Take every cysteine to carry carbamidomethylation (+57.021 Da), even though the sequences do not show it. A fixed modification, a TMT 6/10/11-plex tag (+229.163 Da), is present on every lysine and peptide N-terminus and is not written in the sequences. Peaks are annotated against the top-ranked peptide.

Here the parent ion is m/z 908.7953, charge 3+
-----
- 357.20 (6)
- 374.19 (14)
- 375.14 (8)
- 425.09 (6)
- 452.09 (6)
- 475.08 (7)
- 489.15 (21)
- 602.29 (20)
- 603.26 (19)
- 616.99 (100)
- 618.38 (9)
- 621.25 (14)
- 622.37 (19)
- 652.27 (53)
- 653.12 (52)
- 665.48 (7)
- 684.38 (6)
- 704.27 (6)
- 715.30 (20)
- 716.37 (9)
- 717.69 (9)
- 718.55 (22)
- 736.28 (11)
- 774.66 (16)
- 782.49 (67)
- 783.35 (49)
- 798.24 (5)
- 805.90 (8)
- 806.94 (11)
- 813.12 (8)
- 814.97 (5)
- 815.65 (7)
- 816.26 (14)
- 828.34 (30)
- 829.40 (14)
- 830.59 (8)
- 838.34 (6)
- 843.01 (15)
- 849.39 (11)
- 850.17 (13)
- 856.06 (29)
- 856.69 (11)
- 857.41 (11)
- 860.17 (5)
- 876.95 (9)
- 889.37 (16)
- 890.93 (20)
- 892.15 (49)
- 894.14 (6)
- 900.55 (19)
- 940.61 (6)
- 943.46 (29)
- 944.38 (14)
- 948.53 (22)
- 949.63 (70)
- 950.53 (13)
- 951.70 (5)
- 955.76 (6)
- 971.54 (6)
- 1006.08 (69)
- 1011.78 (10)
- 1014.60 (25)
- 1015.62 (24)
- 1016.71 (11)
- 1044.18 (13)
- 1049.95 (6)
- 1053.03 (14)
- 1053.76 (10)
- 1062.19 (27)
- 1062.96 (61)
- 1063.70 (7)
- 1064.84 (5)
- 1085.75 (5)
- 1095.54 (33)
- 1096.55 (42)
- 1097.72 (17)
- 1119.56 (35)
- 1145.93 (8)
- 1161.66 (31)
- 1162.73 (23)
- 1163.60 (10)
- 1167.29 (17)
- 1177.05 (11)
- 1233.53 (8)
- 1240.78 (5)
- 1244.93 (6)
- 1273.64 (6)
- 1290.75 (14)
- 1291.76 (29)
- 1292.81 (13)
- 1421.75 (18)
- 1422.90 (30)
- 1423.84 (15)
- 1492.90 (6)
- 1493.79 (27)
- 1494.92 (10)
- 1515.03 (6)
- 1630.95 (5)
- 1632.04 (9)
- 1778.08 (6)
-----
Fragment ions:
374.19,y3
489.15,y4
602.29,y5
715.30,y6
943.46,y8
1014.60,y9
1161.66,y10
1290.75,y11
1421.75,y12
815.65,y14²⁺
889.37,y15²⁺
621.25,b3
849.39,b5
948.53,b6
1095.54,b7
616.99,b8²⁺
652.27,b9²⁺
782.49,b11²⁺
856.06,b12²⁺
1062.19,b16²⁺
357.20,y3-NH3
1273.64,y11-NH3
716.37,y6 M+1
944.38,y8 M+1
1162.73,y10 M+1
Shortlist: {"YLDNNVFHAMEFADLLIDQAR": 0.99}
Molecular formula: C120[13C]4H187N30[15N]O36S
Monoisotopic mass: 2723.3580 Da
Explained intensity: 35%
From protein: Uncharacterized protein (PAPYR_9221, A0ABQ8U8V7)
Residues: 24-44
Taxon: Paratrimastix pyriformis
Neutral mass: 2723.364 Da
Stretches of unproven order: Y1-D3, D14-L15, Q19-R21

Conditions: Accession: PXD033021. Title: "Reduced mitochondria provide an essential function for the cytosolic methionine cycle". Sample from Paratrimastix pyriformis. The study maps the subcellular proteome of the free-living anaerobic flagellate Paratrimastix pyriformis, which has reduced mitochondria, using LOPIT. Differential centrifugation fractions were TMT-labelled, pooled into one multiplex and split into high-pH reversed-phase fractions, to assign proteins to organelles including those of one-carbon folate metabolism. Sample conditions: material: cells; tmt channels: differential centrifugation subcellular fractions (LOPIT). Peptides were produced with trypsin as the protease. The fragmentation method was CID, and the measurements were made on Orbitrap Fusion. Fragment masses are of low resolution, good to about 0.5 m/z.